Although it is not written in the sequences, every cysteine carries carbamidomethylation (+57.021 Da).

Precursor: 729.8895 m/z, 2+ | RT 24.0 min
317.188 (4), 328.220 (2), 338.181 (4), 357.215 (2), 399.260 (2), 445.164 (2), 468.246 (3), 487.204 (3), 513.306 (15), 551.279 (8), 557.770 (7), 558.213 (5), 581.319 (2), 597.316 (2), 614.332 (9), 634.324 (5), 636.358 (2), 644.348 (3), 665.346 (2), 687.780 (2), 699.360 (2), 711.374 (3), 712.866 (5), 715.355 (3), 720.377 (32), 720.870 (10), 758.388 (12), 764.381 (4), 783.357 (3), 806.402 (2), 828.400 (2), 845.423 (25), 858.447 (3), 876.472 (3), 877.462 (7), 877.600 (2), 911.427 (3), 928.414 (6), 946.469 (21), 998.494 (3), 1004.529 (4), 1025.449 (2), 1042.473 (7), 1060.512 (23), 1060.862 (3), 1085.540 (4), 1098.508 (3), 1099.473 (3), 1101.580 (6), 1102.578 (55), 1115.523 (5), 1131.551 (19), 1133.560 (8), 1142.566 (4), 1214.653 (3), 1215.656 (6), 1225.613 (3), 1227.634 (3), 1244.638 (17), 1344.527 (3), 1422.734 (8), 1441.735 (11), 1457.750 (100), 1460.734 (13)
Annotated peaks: 317.188 y3 +AAR; 644.348 y6 +MPV; 758.388 y7 +N; 845.423 y8 +S; 1060.512 y10 +NT; 1131.551 y11 +A; 1244.638 y12 +I; 328.220 b3 +TLI; 399.260 b4 +A; 513.306 b5 +N; 946.469 b9; 1142.566 b11 +PV; 828.400 y8-NH3; 557.770 y11-NH3^2+; 1227.634 y12-NH3; 597.316 b6-NH3; 720.870 p-H2O^2+
Ranked matches: {"TLIANTSNMPVAAR": "99%"}
Precursor error: -1.1 ppm
Intensity explained: 31%
Bond coverage: 9 of 13
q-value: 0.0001
Species: Periconia digitata
Precursor neutral mass: 1457.764 Da
Cleavage: one end was not made by the enzyme
Stretches of unproven order: T1-L2, P10-V11, A12-R14

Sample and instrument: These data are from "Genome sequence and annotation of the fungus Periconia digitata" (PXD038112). organism=Periconia digitata. Recorded for this sample: strain: Y3 (CNCM I-4278); material: mycelium. Enzyme: trypsin. MS used: timsTOF Pro.